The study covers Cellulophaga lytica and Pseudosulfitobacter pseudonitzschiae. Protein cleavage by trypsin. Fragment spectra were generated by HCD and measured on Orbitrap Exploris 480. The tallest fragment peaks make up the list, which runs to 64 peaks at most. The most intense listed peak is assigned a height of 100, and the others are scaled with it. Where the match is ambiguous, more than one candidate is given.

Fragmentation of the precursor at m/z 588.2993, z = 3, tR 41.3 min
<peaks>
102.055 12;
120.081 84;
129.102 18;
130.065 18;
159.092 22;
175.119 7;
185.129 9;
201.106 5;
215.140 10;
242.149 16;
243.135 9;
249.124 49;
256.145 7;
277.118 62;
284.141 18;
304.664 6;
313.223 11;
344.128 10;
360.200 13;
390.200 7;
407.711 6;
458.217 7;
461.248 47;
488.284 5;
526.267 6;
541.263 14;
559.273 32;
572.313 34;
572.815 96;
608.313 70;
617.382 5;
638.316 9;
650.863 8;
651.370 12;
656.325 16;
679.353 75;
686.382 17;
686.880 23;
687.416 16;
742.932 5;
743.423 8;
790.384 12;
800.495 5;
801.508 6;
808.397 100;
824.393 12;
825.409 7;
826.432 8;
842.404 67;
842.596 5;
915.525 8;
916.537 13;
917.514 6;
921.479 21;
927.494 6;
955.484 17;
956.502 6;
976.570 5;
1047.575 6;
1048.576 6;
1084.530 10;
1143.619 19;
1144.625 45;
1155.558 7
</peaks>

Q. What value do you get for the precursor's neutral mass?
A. By the relation M = (m/z − 1.00728) × 3, M is 1761.876 Da.

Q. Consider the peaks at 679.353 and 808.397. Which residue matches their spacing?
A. gap=129.044; residue=glutamate (E); residue mass=129.043

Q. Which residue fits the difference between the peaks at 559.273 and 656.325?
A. For a gap of 97.052, the match is proline (P), with residue mass 97.053.

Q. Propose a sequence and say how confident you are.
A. KDDVTPWLEAFTNAR
Confidence: 99%

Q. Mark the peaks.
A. imm(E) = 102.06, imm(F) = 120.08, imm(W) = 159.09, y1 = 175.12, LE-CO internal = 215.14, LE internal = 243.14, FT internal = 249.12, PW-CO internal = 256.15, PW internal = 284.14, y5++ = 304.66, y3 = 360.20, y4 = 461.25, PWLE internal = 526.27, b5-H2O = 541.26, b5 = 559.27, y5 = 608.31, b6-H2O = 638.32, b6 = 656.33, y6 = 679.35, y7-H2O = 790.38, y7 = 808.40, b7-H2O = 824.39, b7 = 842.40, y8 = 921.48, a8 = 927.49, b8 = 955.48, b9 = 1084.53, b10 = 1155.56

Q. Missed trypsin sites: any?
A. Missed sites: 1, after K1.

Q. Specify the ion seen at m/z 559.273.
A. The peak at m/z 559.273 belongs to b5, i.e. the first 5 residues (KDDVT), charge 1+.